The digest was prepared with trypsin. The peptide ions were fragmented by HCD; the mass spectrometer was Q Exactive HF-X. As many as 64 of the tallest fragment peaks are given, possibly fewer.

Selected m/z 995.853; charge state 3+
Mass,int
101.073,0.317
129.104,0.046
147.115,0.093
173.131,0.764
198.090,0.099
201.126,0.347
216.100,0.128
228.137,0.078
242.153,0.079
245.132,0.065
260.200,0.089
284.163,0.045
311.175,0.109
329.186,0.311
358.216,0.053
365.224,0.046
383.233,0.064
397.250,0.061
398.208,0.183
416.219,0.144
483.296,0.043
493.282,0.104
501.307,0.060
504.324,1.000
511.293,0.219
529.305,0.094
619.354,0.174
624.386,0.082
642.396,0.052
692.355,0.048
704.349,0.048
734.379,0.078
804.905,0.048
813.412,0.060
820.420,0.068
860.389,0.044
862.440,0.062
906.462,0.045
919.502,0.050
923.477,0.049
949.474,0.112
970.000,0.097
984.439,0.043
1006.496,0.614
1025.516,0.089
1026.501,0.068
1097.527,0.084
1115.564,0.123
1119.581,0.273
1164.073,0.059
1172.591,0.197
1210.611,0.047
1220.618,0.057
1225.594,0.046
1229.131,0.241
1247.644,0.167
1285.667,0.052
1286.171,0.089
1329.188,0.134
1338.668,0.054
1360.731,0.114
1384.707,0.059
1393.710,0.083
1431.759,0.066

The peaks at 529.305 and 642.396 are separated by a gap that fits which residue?
Here the gap is 113.091, a match for leucine or isoleucine (L/I) with its residue mass of 113.084.

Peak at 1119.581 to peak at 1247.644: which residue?
Observed 128.063, residue mass 128.059, matched to glutamine (Q).

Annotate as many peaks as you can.
| m/z | ion |
|---|---|
| 147.115 | y1 +K |
| 260.200 | y2 +I |
| 504.324 | y4 +PF |
| 619.354 | y5 +D |
| 734.379 | y6 +D |
| 862.440 | y7 +Q |
| 949.474 | y8 +S |
| 1006.496 | y9 +G |
| 1119.581 | y10 +I |
| 1247.644 | y11 +Q |
| 1360.731 | y12 +I |
| 1431.759 | y13 +A |
| 970.000 | y19++ |
| 1115.564 | y21++ +YQ |
| 1172.591 | y22++ +N |
| 1229.131 | y23++ +L |
| 1285.667 | y24++ +L |
| 1329.188 | y25++ +S |
| 201.126 | b2 +TV |
| 329.186 | b3 +Q |
| 416.219 | b4 +S |
| 529.305 | b5 +L |
| 642.396 | b6 +L |
| 919.502 | b8 +NY |
| 813.412 | b16++ |
| 129.104 | y1-H2O |
| 1025.516 | y20-NH3++ |
| 1164.073 | y22-NH3++ |
| 1220.618 | y23-NH3++ |
| 1384.707 | y26-NH3++ |
| 311.175 | b3-H2O |
| 398.208 | b4-H2O |
| 511.293 | b5-H2O |
| 804.905 | b16-NH3++ |
| 173.131 | a2 |
| 501.307 | a5 |
| 198.090 | QS-H2O internal |
| 216.100 | QS internal |
| 228.137 | VQ internal |
| 242.153 | IQ internal |
| 245.132 | PF internal |
| 358.216 | PFI internal |
| 101.073 | imm(Q) |
| 1286.171 | y24++ M+1 |

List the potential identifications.
TVQSLLNYQGAGHNAAIQIGSQDDPFIK
Confidence in the match: 0.99
Alternative assignments: none

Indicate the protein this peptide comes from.
Aldehyde-alcohol dehydrogenase (adhE, A0AB35G039, Leuconostoc gelidum), residues 380 to 407.

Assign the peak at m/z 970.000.
Ion: y19++. m/z: 970.000. Corresponds to the last 19 residues (GAGHNAAIQIGSQDDPFIK), charge 2+.

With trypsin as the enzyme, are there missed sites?
No site was missed.